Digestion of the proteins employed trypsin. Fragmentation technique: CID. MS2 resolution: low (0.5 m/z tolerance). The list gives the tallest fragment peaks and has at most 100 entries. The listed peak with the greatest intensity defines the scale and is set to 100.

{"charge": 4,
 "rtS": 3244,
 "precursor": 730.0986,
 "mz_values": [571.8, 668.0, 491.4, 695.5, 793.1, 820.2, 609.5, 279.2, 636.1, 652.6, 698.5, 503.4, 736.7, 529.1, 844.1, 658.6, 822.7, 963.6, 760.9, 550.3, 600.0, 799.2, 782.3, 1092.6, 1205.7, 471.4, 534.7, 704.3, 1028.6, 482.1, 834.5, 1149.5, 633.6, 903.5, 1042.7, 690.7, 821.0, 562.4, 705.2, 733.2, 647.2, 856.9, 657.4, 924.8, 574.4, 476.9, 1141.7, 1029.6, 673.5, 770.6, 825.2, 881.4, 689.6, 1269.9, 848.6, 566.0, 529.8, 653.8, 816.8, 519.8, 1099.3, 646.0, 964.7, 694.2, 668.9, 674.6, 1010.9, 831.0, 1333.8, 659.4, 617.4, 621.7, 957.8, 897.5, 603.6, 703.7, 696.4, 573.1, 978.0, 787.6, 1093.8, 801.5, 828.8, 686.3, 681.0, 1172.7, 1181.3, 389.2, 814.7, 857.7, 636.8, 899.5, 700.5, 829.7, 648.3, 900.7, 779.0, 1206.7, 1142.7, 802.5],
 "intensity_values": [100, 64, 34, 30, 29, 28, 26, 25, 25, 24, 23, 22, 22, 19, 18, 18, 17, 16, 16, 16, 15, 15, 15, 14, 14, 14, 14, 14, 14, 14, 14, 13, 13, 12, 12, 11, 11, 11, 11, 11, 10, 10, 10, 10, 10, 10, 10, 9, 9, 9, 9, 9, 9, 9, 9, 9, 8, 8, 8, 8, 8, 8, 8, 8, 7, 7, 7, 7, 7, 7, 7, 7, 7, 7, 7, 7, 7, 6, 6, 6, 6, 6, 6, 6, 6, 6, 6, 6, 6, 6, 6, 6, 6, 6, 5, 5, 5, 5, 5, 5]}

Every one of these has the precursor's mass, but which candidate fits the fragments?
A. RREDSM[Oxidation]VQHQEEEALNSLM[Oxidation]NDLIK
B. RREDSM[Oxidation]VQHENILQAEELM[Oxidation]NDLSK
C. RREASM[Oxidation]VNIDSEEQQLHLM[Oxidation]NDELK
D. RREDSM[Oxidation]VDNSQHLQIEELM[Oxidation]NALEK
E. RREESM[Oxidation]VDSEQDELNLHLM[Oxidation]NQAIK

D (RREDSM[Oxidation]VDNSQHLQIEELM[Oxidation]NALEK).

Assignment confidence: confident, 99%
Peak labels:
  389.2 y3+
  574.4 y5+
  834.5 y7+
  963.6 y8+
  1092.6 y9+
  1205.7 y10+
  1333.8 y11+
  1181.3 y20++
  503.4 b8++
  668.0 b11++
  736.7 b12++
  491.4 b12+++
  978.0 b16++
  652.6 b16+++
  1042.7 b17++
  695.5 b17+++
  1099.3 b18++
  844.1 b21+++
  529.1 y13+++ or b13+++
  856.9 b14++ or y14++
  964.7 y8+ iso1
  1093.8 y9+ iso1